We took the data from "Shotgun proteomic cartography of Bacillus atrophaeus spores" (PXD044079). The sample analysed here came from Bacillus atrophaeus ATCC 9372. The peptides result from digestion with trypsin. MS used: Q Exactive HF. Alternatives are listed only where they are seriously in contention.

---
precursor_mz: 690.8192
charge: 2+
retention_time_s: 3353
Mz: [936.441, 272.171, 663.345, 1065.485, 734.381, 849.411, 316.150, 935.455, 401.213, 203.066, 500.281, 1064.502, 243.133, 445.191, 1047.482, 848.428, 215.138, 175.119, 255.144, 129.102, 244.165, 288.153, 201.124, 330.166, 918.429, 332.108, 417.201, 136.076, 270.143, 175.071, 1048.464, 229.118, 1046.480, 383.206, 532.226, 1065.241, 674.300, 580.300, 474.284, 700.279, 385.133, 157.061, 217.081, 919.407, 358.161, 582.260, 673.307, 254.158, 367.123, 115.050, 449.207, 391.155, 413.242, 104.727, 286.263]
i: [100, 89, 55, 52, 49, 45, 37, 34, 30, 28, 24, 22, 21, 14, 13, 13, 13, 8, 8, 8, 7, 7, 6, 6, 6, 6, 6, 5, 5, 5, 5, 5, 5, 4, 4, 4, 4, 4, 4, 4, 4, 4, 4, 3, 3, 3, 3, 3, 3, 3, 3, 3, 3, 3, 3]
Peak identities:
ion	m/z
y8	936.441
y2	272.171
y5	663.345
y9	1065.485
y6	734.381
y7	849.411
b3	316.150
y3	401.213
b2	203.066
y4	500.281
internal-IE	243.133
b4	445.191
y9-H2O	1047.482
internal-IE-CO	215.138
y1	175.119
y2-NH3	255.144
a3	288.153
internal-DI-CO	201.124
internal-IES	330.166
y8-H2O	918.429
internal-ESN[Deamidated]	332.108
a4	417.201
imm(Y)	136.076
a2	175.071
y9-NH3	1048.464
internal-DI	229.118
y3-H2O	383.206
b5	532.226
b7-H2O	700.279
internal-ES	217.081
y8-NH3	919.407
internal-DIE	358.161
y2-H2O	254.158
Sequence: SDIESN[Deamidated]AYVEPR
Reliability: secure, 99%
Elemental formula: C58H89N15O24; Monoisotopic mass: 1379.6205 Da; Precursor mass error: +2.4 ppm; Explained intensity: 82%; Cleavages seen: 10 of 11; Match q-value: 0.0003; Protein's organism: Bacillus atrophaeus; Neutral mass: 1379.624 Da